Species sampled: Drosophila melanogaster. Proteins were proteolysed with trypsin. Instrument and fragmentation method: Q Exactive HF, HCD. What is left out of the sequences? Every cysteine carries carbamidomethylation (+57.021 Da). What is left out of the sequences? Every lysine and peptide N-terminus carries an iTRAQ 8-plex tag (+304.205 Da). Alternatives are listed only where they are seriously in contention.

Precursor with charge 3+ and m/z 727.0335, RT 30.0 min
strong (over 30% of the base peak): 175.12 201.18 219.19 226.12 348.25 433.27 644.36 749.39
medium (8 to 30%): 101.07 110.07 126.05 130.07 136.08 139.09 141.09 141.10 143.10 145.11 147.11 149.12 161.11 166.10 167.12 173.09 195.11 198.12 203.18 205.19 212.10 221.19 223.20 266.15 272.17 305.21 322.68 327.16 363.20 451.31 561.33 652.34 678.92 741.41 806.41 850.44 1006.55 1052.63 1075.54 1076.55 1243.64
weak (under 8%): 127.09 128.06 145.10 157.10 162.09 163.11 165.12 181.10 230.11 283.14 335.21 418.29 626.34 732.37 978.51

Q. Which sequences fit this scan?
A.
#1 QQT[Phospho]PPPAPQTPGGTYVR - very high, 99%

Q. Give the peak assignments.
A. immonium Q at 101.07 | immonium Y at 136.08 | y1 at 175.12 | int PGG at 212.10 | int PPA at 266.15 | cleaved tag at 305.21 | int PQT at 327.16 | int PPPA at 363.20 | b1 at 433.27 | b2 at 561.33 | b3-H3PO4 at 644.36 | y6 at 652.34 | y7-NH3 at 732.37 | b4-H3PO4 at 741.41 | y7 at 749.39 | y8 at 850.44 | b7-H3PO4 at 1006.55 | y10 at 1075.54 | y10 13C at 1076.55 | y12 at 1243.64

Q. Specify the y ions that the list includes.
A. y1, y6, y7, y8, y10 and y12.

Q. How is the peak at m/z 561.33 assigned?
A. The ion at m/z 561.33 is b2, corresponding to the first 2 residues (QQ), charge 1+.